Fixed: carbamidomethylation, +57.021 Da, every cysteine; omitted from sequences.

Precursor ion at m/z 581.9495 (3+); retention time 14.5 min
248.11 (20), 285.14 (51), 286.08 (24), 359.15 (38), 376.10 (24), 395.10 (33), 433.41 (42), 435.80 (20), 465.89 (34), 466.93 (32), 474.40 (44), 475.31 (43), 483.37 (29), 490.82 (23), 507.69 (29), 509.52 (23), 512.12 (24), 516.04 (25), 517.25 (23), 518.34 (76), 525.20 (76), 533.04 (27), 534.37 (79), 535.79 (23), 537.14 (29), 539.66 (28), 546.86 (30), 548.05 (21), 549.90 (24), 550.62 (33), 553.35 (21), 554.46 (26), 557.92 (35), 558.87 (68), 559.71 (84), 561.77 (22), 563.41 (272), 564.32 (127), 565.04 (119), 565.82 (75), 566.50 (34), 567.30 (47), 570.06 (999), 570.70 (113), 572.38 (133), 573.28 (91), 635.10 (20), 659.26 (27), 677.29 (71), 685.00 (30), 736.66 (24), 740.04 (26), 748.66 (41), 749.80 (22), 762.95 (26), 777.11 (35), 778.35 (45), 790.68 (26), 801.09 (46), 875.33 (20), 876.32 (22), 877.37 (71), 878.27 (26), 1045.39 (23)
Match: RDGSSSSSTTTTTVQTK (99%)
Modified residues: none
Formula: C67H118N22O32
Precursor error: -0.9 ppm
Matched intensity: 6%
Observed mass: 1742.827 Da
Stretches of unproven order: R1-S8, T11-V14, T16-K17
Peak assignments: 572.38 [b6-H2O], 778.35 [y7], 376.10 [y3], 490.82 [y9++], 248.11 [y2]

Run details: Protein cleavage by trypsin. Fragmentation method: CID. Fragments were measured at unit resolution, so match them within 0.5 m/z.